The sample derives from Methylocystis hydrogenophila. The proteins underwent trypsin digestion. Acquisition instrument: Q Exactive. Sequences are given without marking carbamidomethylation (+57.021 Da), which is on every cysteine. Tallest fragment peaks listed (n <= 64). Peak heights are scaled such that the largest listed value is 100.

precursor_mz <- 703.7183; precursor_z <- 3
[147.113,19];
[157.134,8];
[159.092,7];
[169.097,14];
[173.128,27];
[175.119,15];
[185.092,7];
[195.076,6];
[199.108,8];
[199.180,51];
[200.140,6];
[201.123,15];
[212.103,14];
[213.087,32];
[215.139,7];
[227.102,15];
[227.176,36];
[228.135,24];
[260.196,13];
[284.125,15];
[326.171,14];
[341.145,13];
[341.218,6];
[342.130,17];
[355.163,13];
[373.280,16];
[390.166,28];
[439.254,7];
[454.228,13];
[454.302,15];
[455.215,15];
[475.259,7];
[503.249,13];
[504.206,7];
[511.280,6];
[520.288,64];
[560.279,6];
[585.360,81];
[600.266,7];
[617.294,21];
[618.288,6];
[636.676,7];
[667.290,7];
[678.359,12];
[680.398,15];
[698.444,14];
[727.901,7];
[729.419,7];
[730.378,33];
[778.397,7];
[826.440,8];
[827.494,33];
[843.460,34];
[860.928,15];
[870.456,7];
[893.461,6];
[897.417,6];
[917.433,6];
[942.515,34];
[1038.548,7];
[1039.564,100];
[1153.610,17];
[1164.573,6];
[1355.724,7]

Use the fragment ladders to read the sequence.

Precursor m/z 703.7183 at 3+ works out to 2108.133 Da neutral mass.

y series, read from the C-terminus, starting from water plus a proton (19.018):
y1 147.113: +128.095 = K
y2 260.196: +113.083 = L/I
y3 373.280: +113.084 = L/I
y5 585.360: +212.080 = a mass that would fit D + P
y6 698.444: +113.084 = L/I
y7 827.494: +129.050 = E
y8 942.515: +115.021 = D
y9 1039.564: +97.049 = P
y10 1153.610: +114.046 = N
Last y ion to MH+: 955.53 = a gap of unknown composition

The b ladder begins at 1.007 (a proton) and is read from the N-terminus:
b2 227.176: +226.169 = possibly L/I + L/I
b4 454.302: +227.126 = a mass that would fit A + R, or L/I + N, or Q + V
b6 680.398: +226.096 = a mass that would fit E + P
b7 843.460: +163.062 = Y

The complement of y 1153.610 lies 113.08 from b 843.460: L/I

The steps fix [gap 226.169][gap 227.126][gap 226.096]YLNPDEL[gap 212.080]LLK, where a mass stands for residues that they leave open. Mass does not tell L from I, so L stands for either.

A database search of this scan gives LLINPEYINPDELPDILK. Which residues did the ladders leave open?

- LL: calculated 226.168, observed 226.169
- IN: calculated 227.127, observed 227.126
- PE: calculated 226.095, observed 226.096
- PD: calculated 212.080, observed 212.080
Total: 2108.141 Da calculated, 2108.133 Da from the precursor.

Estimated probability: 99%
Annotation:
147.113	y1
185.092	internal-PD-CO
199.108	internal-PE-CO
199.180	a2
200.140	internal-IN-CO
212.103	internal-NP
213.087	internal-PD
227.102	internal-PE
227.176	b2
228.135	internal-IN
260.196	y2
326.171	internal-LPD
341.145	internal-NPE
341.218	internal-LIN
342.130	internal-PDE
373.280	y3
390.166	internal-PEY
439.254	internal-LPDI
454.228	internal-INPE
454.302	b4
455.215	internal-PDEL
503.249	internal-PEYI
504.206	internal-NPEY
511.280	y9-H2O++
520.288	y9++
585.360	y5
617.294	internal-PEYIN
667.290	internal-PDELPD
680.398	b6
698.444	y6
826.440	b7-NH3
827.494	y7
843.460	b7
942.515	y8
1039.564	y9
1153.610	y10